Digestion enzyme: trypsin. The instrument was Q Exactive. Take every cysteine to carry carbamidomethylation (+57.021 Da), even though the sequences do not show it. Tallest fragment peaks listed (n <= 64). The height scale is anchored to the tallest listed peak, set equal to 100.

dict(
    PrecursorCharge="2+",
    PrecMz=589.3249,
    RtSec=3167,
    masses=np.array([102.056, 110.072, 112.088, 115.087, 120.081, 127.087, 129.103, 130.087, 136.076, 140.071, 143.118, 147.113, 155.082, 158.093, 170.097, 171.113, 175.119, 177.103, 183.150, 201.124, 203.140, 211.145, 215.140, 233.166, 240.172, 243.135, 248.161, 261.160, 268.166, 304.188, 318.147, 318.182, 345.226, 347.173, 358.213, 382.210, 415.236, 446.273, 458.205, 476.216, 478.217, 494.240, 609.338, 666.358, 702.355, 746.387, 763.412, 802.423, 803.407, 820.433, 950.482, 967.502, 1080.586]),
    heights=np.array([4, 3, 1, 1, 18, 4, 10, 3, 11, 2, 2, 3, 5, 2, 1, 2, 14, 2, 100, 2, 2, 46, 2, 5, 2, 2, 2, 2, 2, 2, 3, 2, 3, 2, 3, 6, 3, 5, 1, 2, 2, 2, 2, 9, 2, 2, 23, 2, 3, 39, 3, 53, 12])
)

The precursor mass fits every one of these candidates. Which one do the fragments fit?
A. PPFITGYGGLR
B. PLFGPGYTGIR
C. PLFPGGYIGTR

PLFGPGYTGIR (B). Tally of matched b and y ions: 3 for A, 13 for B and 9 for C.

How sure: very strong
Annotation:
183.150	a2
967.502	y9
211.145	b2
820.433	y8
763.412	y7
120.081	immonium F
175.119	y1
1080.586	y10
136.076	immonium Y
666.358	y6
382.210	y7++
155.082	GP internal
233.166	LF-CO internal
446.273	y4
127.087	GP-CO internal
345.226	y3
803.407	y8-NH3
415.236	b4
358.213	b3
318.147	PGY internal
950.482	y9-NH3
609.338	y5
746.387	y7-NH3
476.216	PGYTG internal
158.093	y1-NH3
802.423	y8-H2O
171.113	GI internal
143.118	GI-CO internal
261.160	LF internal
318.182	LFG internal
112.088	immonium R-NH3